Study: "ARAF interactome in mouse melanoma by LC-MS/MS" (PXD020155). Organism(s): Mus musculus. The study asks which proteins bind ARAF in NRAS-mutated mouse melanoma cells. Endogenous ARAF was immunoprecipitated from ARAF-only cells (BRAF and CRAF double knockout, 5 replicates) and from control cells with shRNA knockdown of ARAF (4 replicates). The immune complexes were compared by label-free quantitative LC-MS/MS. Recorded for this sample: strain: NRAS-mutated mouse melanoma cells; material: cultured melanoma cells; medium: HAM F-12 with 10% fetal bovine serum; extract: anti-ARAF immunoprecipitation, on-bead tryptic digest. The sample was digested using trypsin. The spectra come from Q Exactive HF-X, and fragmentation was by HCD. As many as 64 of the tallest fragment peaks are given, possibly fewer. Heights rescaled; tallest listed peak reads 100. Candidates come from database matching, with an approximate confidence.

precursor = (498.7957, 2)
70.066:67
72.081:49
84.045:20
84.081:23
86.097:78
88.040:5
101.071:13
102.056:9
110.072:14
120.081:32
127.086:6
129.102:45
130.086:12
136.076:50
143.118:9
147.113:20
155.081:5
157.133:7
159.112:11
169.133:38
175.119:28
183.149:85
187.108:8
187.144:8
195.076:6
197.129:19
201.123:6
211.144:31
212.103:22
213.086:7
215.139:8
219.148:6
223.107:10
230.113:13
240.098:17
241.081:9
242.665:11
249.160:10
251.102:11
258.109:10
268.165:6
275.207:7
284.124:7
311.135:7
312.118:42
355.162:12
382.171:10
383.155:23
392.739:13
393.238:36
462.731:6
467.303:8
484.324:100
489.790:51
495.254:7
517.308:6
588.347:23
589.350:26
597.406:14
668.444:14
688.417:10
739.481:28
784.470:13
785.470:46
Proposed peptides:
1. QEAAIPLVR [firm, 99%]
Calculated mass: 995.5764 Da; Share of listed intensity explained: 55%; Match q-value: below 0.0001; From protein: Ras GTPase-activating protein 3 (Rasa3, Q60790); Order taken from the database: Q1-E2, P6-V8
Interpreted peaks:
70.066:67 [immonium P]
72.081:49 [immonium V]
84.045:20 [immonium E-H2O]
84.081:23 [unknown]
86.097:78 [immonium L/I]
88.040:5 [unknown]
101.071:13 [a1]
102.056:9 [immonium E]
110.072:14 [unknown]
120.081:32 [unknown]
127.086:6 [unknown]
129.102:45 [unknown]
130.086:12 [unknown]
136.076:50 [unknown]
143.118:9 [unknown]
147.113:20 [unknown]
155.081:5 [unknown]
157.133:7 [unknown]
159.112:11 [unknown]
169.133:38 [unknown]
175.119:28 [y1]
183.149:85 [internal IP-CO]
187.108:8 [unknown]
187.144:8 [unknown]
195.076:6 [unknown]
197.129:19 [unknown]
201.123:6 [unknown]
211.144:31 [internal IP]
212.103:22 [unknown]
213.086:7 [unknown]
215.139:8 [unknown]
219.148:6 [unknown]
223.107:10 [unknown]
230.113:13 [a2]
240.098:17 [b2-H2O]
241.081:9 [b2-NH3]
242.665:11 [y4²⁺]
249.160:10 [unknown]
251.102:11 [unknown]
258.109:10 [b2]
268.165:6 [unknown]
275.207:7 [unknown]
284.124:7 [unknown]
311.135:7 [b3-H2O]
312.118:42 [b3-NH3]
355.162:12 [unknown]
382.171:10 [b4-H2O]
383.155:23 [b4-NH3]
392.739:13 [unknown]
393.238:36 [unknown]
462.731:6 [unknown]
467.303:8 [y4-NH3]
484.324:100 [y4]
489.790:51 [prec-H2O²⁺]
495.254:7 [b5-H2O]
517.308:6 [unknown]
588.347:23 [unknown]
589.350:26 [unknown]
597.406:14 [y5]
668.444:14 [y6]
688.417:10 [unknown]
739.481:28 [y7]
784.470:13 [unknown]
785.470:46 [unknown]